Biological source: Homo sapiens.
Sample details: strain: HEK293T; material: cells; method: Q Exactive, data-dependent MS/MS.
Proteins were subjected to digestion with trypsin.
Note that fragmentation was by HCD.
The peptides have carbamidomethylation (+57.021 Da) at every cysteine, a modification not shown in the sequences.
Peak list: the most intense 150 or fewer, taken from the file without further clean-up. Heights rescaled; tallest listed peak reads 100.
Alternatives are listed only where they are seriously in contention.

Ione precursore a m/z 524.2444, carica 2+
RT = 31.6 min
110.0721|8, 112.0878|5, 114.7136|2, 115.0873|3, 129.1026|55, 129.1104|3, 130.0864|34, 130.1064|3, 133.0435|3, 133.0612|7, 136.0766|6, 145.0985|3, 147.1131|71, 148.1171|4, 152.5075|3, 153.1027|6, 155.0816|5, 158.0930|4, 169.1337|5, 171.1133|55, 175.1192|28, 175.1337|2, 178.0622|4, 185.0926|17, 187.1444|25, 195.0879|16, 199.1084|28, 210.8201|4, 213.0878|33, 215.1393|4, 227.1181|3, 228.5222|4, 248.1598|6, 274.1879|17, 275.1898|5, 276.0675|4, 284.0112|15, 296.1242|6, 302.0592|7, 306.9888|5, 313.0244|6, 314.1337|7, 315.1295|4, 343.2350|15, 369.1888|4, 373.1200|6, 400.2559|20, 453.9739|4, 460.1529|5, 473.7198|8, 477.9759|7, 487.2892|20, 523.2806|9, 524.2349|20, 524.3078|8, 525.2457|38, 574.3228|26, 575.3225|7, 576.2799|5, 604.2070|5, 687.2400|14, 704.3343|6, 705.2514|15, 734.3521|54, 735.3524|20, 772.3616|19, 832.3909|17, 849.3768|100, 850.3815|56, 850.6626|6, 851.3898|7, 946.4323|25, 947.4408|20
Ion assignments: {"147.1131": "y1+", "343.2350": "y3+", "400.2559": "y4+", "487.2892": "y5+", "574.3228": "y6+", "734.3521": "y7+", "849.3768": "y8+", "946.4323": "y9+", "473.7198": "y9++", "199.1084": "b2+", "314.1337": "b3+", "705.2514": "b7+", "129.1026": "y1-H2O+", "130.0864": "y1-NH3+", "296.1242": "b3-H2O+", "687.2400": "b7-H2O+", "171.1133": "a2+", "155.0816": "internal GP", "185.0926": "internal PD-CO", "213.0878": "internal PD", "276.0675": "internal DC", "373.1200": "internal PDC", "460.1529": "internal PDCS", "604.2070": "internal PDCSSG", "133.0435": "immonium C(cam)", "130.1064": "y1-H2O+ M+1", "148.1171": "y1+ M+1", "575.3225": "y6+ M+1", "735.3524": "y7+ M+1", "850.3815": "y8+ M+1", "851.3898": "y8+ M+2", "947.4408": "y9+ M+1"}
Proposed sequence: TPDCSSGPVK
ID confidence: 0.99
Modifications: only the fixed ones | Chemical formula: C42H70N12O17S | Precursor mass error: +3.8 ppm | Intensity explained: 68% | Bonds covered: 8 of 9 | Species: Homo sapiens | Observed mass: 1046.474 Da